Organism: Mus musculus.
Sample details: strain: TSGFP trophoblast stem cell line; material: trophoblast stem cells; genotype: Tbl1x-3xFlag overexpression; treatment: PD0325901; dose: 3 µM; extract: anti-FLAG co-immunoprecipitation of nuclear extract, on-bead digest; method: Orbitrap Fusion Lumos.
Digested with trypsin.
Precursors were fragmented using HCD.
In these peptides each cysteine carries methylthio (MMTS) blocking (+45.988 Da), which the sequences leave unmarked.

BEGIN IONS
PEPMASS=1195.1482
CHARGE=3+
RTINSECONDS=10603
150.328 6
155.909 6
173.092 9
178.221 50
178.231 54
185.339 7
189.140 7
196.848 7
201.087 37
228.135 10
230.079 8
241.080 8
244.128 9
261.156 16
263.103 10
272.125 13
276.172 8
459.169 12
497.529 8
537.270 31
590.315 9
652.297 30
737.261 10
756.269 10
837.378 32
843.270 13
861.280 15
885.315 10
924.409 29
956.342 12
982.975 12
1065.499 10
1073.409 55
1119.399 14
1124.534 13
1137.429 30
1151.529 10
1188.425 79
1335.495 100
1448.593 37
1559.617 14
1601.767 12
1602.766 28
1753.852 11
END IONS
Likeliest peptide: AEAEDDDDLYIVDNNGEEQLFDCSGQDFENK, probability 90%
Precursor mass error: +0.8 ppm
Measured neutral mass: 3582.423 Da
Stretches of unproven order: A1-E2, E4-D8, L9-Y10, I11-Q19, G25-Q26, F28-E29, N30-K31
Annotated peaks:
- y11, 1335.495
- y10, 1188.425
- y9, 1073.409
- y12, 1448.593
- b2, 201.087
- y7, 837.378
- y4, 537.270
- y5, 652.297
- b10, 1137.429
- y8, 924.409
- y2, 261.156
- b8, 861.280
- y13-17, 1559.617
- b3, 272.125
- b8-18, 843.270
- b9-18, 956.342
- internal FD, 263.103
- a3, 244.128
- a2, 173.092
- internal DN, 230.079